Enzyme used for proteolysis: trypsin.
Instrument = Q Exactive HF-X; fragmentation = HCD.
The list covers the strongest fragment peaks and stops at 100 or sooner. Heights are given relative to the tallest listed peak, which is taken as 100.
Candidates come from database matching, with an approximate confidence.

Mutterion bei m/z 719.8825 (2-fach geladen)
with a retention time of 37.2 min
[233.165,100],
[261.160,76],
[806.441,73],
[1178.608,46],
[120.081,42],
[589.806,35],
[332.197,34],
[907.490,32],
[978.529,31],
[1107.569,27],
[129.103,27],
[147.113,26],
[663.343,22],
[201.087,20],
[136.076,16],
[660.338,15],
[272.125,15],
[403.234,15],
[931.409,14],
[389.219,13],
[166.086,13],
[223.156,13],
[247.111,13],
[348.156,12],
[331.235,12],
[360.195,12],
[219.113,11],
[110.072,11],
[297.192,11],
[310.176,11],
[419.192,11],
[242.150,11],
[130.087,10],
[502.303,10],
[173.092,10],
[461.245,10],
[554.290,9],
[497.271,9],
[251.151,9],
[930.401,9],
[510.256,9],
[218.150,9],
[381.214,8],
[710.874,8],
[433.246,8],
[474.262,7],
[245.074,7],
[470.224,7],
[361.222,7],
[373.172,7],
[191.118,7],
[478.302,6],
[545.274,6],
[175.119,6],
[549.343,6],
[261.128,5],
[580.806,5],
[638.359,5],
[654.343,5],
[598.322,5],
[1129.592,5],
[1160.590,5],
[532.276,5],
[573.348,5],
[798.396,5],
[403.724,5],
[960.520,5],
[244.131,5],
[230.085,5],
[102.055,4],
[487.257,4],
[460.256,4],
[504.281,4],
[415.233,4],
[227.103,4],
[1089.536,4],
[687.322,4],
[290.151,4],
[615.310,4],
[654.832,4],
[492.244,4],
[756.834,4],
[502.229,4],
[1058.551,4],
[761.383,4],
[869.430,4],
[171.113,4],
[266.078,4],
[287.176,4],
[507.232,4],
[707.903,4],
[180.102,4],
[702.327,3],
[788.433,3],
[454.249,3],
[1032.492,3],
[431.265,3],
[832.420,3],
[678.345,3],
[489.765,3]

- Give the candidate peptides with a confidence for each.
  LFAEATPAKEAYK, 0.99

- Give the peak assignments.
  102.055 Imm-E; 120.081 Imm-F; 129.103 y1-H2O+; 130.087 y1-NH3+; 136.076 Imm-Y; 147.113 y1+; 173.092 internal AT; 191.118 internal FA-CO; 201.087 internal AE; 219.113 internal FA; 233.165 a2+; 261.160 b2+; 272.125 internal AEA; 297.192 internal PAK; 310.176 y2+; 332.197 b3+; 348.156 internal FAE; 373.172 internal AEAT; 381.214 y3+; 403.724 y7++; 419.192 internal FAEA; 433.246 a4+; 454.249 y8++; 461.245 b4+; 489.765 y9++; 492.244 y4-H2O+; 497.271 internal PAKEA; 504.281 a5+; 510.256 y4+; 532.276 b5+; 554.290 y10++; 580.806 y11-H2O++; 589.806 y11++; 615.310 b6-H2O+; 638.359 y5+; 654.343 y12-H2O++; 654.832 y12-NH3++; 660.338 internal PAKEAY; 663.343 y12++; 710.874 prec-H2O++; 788.433 y7-H2O+; 806.441 y7+; 907.490 y8+; 960.520 y9-H2O+; 978.529 y9+; 1058.551 b10+; 1107.569 y10+; 1129.592 b11+; 1160.590 y11-H2O+; 1178.608 y11+

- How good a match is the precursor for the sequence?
  The calculated value is m/z 719.8825, and the resulting error is 0.0 ppm.